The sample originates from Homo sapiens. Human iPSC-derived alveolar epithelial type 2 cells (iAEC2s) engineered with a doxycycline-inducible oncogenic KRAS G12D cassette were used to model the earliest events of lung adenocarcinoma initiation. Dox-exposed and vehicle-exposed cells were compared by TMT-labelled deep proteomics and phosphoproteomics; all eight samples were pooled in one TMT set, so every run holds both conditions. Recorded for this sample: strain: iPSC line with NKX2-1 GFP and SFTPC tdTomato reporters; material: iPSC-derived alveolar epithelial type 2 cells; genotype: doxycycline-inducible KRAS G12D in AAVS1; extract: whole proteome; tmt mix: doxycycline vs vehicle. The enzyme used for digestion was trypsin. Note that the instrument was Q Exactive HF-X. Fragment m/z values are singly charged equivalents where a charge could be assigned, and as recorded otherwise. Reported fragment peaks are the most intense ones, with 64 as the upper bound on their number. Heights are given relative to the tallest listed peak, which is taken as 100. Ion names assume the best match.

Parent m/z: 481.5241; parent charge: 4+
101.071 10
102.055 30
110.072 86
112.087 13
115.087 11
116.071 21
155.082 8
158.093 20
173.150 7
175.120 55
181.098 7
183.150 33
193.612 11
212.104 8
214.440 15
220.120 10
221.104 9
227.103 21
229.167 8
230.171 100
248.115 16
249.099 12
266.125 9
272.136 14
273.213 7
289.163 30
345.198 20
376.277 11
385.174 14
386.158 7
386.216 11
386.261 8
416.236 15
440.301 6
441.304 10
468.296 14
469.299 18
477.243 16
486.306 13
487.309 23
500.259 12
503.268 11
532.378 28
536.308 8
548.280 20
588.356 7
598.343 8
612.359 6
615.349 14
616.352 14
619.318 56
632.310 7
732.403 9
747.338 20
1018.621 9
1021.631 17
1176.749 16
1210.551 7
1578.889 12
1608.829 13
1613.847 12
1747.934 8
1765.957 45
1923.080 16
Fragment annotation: 175.12 -> y1 +R, 532.38 -> y2 +K[TMT6plex], 1176.75 -> y6, 1578.89 -> y10, 345.20 -> b1 +[TMT6plex]-D, 416.24 -> b2 +A, 503.27 -> b3 +S, 632.31 -> b4 +E, 747.34 -> b5 +D, 158.09 -> y1-NH3, 1923.08 -> precursor, 102.06 -> E immonium, 112.09 -> R-NH3 immonium, 230.17 -> whole tag
Ranked matches:
1) [TMT6plex]-DASEDK[TMT6plex]SAEK[TMT6plex]R (99%)
Mods: a TMT 6/10/11-plex tag on the N-terminus, a TMT 6/10/11-plex tag on K6 and a TMT 6/10/11-plex tag on K10 | Chemical formula: C72[13C]12H142N19[15N]3O28 | Theoretical neutral mass: 1922.0678 Da | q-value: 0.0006 | Source protein: Nuclear cap-binding protein subunit 3 (NCBP3, Q53F19) | Residues: 191-201 | Species: Homo sapiens | Stretches of unproven order: K6-E9